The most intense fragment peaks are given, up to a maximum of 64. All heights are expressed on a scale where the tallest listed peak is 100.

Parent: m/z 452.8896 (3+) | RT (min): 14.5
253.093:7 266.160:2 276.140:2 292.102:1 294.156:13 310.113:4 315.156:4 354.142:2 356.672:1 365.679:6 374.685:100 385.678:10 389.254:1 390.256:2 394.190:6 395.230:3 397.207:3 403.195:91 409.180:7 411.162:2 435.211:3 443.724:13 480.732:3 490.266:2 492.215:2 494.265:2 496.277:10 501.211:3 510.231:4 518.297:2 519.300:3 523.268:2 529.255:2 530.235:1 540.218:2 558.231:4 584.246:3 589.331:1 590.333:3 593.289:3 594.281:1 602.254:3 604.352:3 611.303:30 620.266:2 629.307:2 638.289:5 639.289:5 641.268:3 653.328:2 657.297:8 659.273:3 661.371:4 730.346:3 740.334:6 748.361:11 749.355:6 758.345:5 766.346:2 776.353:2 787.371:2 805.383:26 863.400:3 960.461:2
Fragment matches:
523.27  y4
638.29  y5 +D
766.35  y6 +Q
863.40  y7 +P
960.46  y8 +P
480.73  y8^2
529.26  y9^2 +P
397.21  b4
494.27  b5 +P
Candidate peptides: {"LDAPPPQDNSFR": "high"}
Mods: none | Formula: C59H89N17O20 | Precursor error: -0.0 ppm | Share of listed intensity explained: 5% | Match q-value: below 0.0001 | From protein: Ankyrin repeat protein (MXAN_0285, Q1DFK8) | Taxon: Myxococcus xanthus | Measured neutral mass: 1355.647 Da | Order not fixed by the main ion series: L1-A3, N9-R12

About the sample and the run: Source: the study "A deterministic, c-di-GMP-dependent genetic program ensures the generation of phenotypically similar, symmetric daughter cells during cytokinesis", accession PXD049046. Species sampled: Myxococcus xanthus. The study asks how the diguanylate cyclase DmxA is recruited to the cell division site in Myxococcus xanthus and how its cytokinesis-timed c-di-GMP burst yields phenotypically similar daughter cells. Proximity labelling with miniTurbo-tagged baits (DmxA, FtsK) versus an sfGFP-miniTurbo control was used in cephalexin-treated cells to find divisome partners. Experimental condition: material: cells; treatment: biotin 100 µM and cephalexin 35 µg/ml; time: 4 h; medium: 1% CTT liquid medium; extract: streptavidin enrichment of biotinylated proteins, on-bead tryptic digest. Proteins were cut into peptides with trypsin. Fragmentation by HCD; spectra measured on Orbitrap Exploris 480.